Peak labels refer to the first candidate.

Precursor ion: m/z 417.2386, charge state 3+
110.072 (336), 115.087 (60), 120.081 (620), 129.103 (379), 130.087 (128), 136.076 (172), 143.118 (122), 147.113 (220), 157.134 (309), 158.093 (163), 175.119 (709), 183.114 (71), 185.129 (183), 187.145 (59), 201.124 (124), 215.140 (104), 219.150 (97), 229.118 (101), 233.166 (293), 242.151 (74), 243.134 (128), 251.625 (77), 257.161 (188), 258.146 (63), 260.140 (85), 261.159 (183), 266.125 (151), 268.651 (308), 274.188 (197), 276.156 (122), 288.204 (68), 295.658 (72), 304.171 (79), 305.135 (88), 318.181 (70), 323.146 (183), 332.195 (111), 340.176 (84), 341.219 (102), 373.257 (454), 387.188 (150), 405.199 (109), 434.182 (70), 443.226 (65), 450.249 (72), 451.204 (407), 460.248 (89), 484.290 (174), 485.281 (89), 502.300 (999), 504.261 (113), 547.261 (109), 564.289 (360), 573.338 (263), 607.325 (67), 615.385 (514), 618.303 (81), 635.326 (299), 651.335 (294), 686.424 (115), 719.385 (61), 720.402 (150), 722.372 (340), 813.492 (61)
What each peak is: 175.119 [y1 +R] | 274.188 [y2 +V] | 373.257 [y3 +V] | 502.300 [y4 +E] | 615.385 [y5 +I] | 686.424 [y6 +A] | 323.146 [b3 +NAH] | 451.204 [b4 +Q] | 564.289 [b5 +L] | 635.326 [b6 +A] | 257.161 [y2-17] | 484.290 [y4-18] | 305.135 [b3-18] | 434.182 [b4-17] | 547.261 [b5-17] | 618.303 [b6-17] | 158.093 [a2] | 157.134 [int. LA-28] | 185.129 [int. LA] | 201.124 [int. EV-28] | 215.140 [int. IE-28] | 229.118 [int. EV] | 242.151 [int. QL] | 243.134 [int. IE] | 266.125 [int. HQ] | 450.249 [int. AHQL] | 110.072 [imm H]
Top candidate: NAHQLAIEVVR
Conf.: 95%
Also possible: none
PTMs: none | Mass error: +0.1 ppm | Matched intensity: 55% | Backbone bonds with an ion: 8 of 10 | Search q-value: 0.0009 | Neutral mass: 1248.694 Da | Stretches of unproven order: N1-H3

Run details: The digesting enzyme was trypsin. Peptide fragmentation: HCD.